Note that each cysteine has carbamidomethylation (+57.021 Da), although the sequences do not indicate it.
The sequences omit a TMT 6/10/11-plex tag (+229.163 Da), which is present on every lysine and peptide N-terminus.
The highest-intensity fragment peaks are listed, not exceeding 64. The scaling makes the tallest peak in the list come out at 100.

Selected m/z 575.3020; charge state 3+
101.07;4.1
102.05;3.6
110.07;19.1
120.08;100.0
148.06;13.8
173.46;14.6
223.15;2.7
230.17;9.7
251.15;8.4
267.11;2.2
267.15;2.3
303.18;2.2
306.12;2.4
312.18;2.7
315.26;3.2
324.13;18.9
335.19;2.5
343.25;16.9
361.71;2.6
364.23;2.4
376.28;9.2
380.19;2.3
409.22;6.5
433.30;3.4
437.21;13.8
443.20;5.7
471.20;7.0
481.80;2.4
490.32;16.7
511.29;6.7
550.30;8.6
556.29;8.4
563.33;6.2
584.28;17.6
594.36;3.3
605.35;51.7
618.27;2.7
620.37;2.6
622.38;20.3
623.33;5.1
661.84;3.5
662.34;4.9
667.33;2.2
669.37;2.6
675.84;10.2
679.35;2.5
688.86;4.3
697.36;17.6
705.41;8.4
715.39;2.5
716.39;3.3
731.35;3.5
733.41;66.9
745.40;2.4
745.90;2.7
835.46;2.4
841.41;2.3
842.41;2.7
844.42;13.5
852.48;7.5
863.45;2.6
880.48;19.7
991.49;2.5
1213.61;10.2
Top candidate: LFDQFFGEHLLE
Confidence: 0.99
Other contenders: nothing close
Modified residues: only the fixed ones
Formula: C80[13C]4H119N16[15N]O22
Calculated mass: 1722.8820 Da
Intensity explained: 74%
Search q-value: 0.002
From protein: Alpha-crystallin B chain (CRYAB, P02511)
Protein's organism: Homo sapiens
Measured neutral mass: 1722.884 Da
Cleavage: one end was not made by the enzyme
Residues the ladder does not order: G7-E8
Annotation: 148.06 -> y1; 511.29 -> y4; 697.36 -> y6; 844.42 -> y7; 991.49 -> y8; 343.25 -> b1; 490.32 -> b2; 605.35 -> b3; 733.41 -> b4; 880.48 -> b5; 1213.61 -> b8; 675.84 -> b9^2; 715.39 -> b4-H2O; 863.45 -> b5-NH3; 667.33 -> b9-NH3^2; 315.26 -> a1; 705.41 -> a4; 852.48 -> a5; 223.15 -> int. HL-CO; 251.15 -> int. HL; 267.11 -> int. EH; 306.12 -> int. GEH-H2O; 324.13 -> int. GEH; 364.23 -> int. HLL; 380.19 -> int. EHL; 437.21 -> int. GEHL; 471.20 -> int. FGEH; 101.07 -> Q immonium; 102.05 -> E immonium; 110.07 -> H immonium; 120.08 -> F immonium; 230.17 -> cleaved tag

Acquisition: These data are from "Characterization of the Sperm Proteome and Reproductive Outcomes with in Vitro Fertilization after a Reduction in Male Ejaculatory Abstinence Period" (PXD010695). The sample was sourced from Homo sapiens. Recorded for this sample: material: sperm from semen; clinical group: normal. Enzyme: trypsin. Instrument: Orbitrap Fusion; fragmentation: HCD.